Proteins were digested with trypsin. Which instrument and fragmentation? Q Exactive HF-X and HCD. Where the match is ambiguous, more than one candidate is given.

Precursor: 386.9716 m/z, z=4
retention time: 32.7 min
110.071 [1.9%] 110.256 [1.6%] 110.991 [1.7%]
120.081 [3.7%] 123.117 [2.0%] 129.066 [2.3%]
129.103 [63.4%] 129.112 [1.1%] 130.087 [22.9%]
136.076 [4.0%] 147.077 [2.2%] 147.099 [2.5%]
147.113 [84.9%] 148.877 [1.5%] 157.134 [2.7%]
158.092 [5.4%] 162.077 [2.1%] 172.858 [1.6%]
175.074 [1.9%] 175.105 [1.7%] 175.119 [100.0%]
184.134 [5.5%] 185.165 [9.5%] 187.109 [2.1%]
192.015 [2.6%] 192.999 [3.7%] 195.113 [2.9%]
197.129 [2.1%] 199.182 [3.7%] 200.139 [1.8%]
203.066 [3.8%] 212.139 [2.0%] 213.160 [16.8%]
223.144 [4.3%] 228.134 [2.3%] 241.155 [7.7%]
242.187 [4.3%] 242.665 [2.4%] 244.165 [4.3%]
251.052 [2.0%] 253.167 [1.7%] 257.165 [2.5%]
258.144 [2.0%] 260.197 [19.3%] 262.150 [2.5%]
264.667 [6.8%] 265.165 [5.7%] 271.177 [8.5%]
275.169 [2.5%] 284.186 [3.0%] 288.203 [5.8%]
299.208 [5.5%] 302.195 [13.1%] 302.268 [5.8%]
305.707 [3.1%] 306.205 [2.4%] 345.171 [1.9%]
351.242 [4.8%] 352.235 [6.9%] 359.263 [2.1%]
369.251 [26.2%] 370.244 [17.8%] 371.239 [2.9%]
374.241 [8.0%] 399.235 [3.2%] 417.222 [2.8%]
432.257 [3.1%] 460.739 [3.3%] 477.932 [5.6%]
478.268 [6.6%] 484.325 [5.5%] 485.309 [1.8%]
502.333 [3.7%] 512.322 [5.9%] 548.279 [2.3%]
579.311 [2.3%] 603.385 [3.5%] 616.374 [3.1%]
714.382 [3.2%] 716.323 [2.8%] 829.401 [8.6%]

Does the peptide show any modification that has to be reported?
None to report.

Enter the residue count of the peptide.
It has 13 residues.

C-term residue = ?
The residue is lysine (K).

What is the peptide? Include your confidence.
LLRELSDDTKVQK
Match confidence: 0.99

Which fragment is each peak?
mz,ion
129.103,y1-H2O
130.087,y1-NH3
147.113,y1
199.182,a2
258.144,y2-NH3
275.169,y2
302.195,y5^2
374.241,y3
399.235,int(LRE)
417.222,y7^2
460.739,y8^2
477.932,y12^3
478.268,y12^3 M+1
484.325,y4-H2O
485.309,y4-NH3
502.333,y4
512.322,b4
603.385,y5